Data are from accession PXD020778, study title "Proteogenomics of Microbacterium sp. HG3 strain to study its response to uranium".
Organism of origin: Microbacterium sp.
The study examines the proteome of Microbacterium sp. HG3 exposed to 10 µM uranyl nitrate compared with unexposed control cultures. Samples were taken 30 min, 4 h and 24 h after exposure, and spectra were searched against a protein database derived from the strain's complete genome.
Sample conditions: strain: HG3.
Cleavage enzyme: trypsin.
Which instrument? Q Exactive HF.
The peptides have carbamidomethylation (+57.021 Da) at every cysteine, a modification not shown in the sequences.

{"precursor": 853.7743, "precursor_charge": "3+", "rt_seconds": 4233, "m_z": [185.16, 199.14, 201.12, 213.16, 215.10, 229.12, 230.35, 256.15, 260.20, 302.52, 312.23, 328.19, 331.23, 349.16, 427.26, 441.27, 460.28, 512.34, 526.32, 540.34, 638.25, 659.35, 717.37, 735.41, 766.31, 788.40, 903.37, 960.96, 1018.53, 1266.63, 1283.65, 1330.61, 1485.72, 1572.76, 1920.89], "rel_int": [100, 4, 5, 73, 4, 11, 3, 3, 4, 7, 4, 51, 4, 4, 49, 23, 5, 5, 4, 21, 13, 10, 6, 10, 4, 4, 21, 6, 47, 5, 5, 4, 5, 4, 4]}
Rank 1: VIVDLVPNHSSDQHPWFQEALK (99%)
Modified residues: none
Error: +3.6 ppm
Bonds covered: 13 of 21
Observed mass: 2558.301 Da
Residues whose order the peaks leave open: V1-I2, P7-H9, S11-D12, Q13-H14, P15-W16, F17-Q18, L21-K22
What each peak is: [(185.16, "a2"), (201.12, "DL-28 internal"), (213.16, "b2"), (215.10, "VD internal"), (229.12, "DL internal"), (260.20, "y2"), (312.23, "b3"), (328.19, "IVD internal"), (331.23, "y3"), (349.16, "PNH internal"), (427.26, "b4"), (441.27, "IVDL internal"), (460.28, "y4"), (512.34, "a5"), (540.34, "b5"), (638.25, "PNHSSD internal"), (735.41, "y6"), (960.96, "y16^2+"), (1018.53, "y8"), (1266.63, "y10-17"), (1283.65, "y10"), (1485.72, "y12"), (1572.76, "y13"), (1920.89, "y16")]